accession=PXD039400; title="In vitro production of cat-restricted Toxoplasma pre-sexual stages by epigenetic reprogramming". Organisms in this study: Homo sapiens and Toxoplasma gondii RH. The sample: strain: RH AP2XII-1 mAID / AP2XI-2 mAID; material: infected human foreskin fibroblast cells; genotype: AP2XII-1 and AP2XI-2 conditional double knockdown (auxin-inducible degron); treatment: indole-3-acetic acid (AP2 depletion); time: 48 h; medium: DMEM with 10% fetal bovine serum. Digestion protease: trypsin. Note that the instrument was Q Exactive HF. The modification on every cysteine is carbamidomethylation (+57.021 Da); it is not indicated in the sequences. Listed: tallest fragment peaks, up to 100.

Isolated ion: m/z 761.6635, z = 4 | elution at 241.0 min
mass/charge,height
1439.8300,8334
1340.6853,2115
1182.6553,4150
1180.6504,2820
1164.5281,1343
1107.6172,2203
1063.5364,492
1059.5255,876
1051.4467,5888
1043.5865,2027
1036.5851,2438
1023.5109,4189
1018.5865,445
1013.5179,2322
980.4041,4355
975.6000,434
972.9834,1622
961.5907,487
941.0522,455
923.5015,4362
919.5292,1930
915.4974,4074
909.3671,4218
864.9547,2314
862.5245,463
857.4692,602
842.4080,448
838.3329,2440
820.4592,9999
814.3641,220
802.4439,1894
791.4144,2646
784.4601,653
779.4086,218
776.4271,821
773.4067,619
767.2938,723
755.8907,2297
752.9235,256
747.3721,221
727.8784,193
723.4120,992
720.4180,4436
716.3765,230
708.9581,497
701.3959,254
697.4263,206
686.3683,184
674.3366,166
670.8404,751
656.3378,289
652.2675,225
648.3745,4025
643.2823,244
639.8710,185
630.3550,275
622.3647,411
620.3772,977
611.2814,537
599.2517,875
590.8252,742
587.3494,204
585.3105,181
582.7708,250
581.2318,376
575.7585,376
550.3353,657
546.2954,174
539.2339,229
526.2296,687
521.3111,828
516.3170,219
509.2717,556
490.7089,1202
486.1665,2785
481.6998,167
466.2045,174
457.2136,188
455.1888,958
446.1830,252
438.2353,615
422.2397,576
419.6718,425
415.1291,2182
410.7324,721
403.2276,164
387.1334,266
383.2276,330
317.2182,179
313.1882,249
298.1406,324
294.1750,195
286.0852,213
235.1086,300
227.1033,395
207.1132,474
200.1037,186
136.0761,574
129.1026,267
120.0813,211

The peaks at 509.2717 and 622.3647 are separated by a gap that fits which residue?
The observed gap, 113.0930, agrees with the residue mass of leucine or isoleucine (L/I), 113.0841.

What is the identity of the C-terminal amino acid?
K (lysine).

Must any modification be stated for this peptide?
No, nothing to report.

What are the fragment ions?
438.24 y4; 509.27 y5 +A; 622.36 y6 +L; 723.41 y7 +T; 820.46 y8 +P; 410.73 y8++; 919.53 y9 +V; 1018.59 y10 +V; 1439.83 y15; 720.42 y15++; 784.46 y16++ +K; 466.20 b4; 581.23 b5 +D; 652.27 b6 +A; 767.29 b7 +D; 838.33 b8 +A; 419.67 b8++; 909.37 b9 +A; 455.19 b9++; 980.40 b10 +A; 490.71 b10++; 1051.45 b11 +A; 526.23 b11++; 1164.53 b12 +L; 582.77 b12++; 611.28 b13++ +G; 1013.52 b22++; 129.10 y1-H2O; 802.44 y8-H2O; 446.18 b9-H2O++; 481.70 b10-H2O++; 200.10 internal-GAA; 207.11 internal-AY-CO; 235.11 internal-AY; 313.19 internal-AALG; 383.23 internal-PTLA; 422.24 internal-PPGGL; 521.31 internal-PPGGLV; 546.30 internal-PTLAY; 136.08 immonium Y

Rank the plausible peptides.
AEHQDADAAAALGAALKPPGGLVVPTLAYGAK (prob. 0.99)

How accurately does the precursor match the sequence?
m/z calculated: 761.6607. Resulting error: +3.6 ppm.